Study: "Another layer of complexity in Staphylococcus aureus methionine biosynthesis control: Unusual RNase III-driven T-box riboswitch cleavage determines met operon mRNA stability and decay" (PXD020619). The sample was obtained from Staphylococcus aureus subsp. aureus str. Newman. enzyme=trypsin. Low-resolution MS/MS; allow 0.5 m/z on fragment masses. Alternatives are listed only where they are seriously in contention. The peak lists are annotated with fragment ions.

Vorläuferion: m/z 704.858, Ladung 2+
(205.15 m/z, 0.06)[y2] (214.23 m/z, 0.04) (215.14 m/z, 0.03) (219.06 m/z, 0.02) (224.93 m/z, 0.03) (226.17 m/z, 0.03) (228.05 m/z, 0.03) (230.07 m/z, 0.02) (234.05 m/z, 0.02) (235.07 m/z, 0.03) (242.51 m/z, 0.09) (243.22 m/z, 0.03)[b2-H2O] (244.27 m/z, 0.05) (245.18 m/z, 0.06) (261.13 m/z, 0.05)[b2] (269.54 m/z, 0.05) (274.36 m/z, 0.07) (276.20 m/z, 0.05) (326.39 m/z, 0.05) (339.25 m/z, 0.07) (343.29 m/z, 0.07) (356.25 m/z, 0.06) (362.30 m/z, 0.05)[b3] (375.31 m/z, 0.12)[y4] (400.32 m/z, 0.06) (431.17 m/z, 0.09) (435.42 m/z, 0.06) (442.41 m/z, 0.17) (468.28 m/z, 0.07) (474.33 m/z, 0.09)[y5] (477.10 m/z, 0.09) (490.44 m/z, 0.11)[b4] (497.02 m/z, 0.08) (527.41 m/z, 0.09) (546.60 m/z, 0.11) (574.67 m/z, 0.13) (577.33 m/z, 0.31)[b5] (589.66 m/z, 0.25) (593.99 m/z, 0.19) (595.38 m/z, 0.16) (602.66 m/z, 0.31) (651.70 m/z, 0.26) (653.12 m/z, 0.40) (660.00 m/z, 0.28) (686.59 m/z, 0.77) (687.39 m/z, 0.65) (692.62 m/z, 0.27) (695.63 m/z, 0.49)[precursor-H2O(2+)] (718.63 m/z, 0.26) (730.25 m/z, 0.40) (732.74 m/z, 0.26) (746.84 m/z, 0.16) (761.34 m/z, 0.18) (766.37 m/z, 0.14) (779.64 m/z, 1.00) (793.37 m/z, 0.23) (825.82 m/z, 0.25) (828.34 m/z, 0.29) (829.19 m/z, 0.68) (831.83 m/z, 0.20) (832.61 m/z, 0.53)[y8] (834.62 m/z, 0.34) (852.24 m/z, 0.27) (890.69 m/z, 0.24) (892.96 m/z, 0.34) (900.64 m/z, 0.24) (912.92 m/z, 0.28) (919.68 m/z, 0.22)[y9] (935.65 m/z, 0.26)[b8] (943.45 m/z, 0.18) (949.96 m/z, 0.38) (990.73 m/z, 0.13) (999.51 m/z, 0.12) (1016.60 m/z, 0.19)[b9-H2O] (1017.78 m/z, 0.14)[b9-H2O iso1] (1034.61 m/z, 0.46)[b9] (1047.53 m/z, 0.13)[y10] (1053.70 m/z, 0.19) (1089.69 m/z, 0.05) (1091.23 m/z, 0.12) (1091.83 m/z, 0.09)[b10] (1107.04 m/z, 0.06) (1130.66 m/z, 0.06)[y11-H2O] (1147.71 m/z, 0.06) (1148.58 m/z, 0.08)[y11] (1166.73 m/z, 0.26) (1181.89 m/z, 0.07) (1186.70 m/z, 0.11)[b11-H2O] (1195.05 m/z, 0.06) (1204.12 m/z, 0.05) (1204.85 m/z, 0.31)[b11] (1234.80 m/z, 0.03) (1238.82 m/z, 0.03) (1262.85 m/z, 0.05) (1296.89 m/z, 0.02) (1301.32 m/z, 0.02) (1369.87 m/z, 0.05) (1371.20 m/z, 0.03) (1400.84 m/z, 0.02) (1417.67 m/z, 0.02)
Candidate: FITQSPFNVGIDA
Probability correct: 99%
Elemental formula: C65H97N15O20 | Theoretical neutral mass: 1407.7034 Da | Intensity explained: 23% | Protein match: Glycine--tRNA ligase (glyQS, A6QHA8) | Organism: Staphylococcus aureus | Measured neutral mass: 1407.701 Da | Cleavage: one end was not made by the enzyme | Order not fixed by the main ion series: F1-I2, P6-N8, D12-A13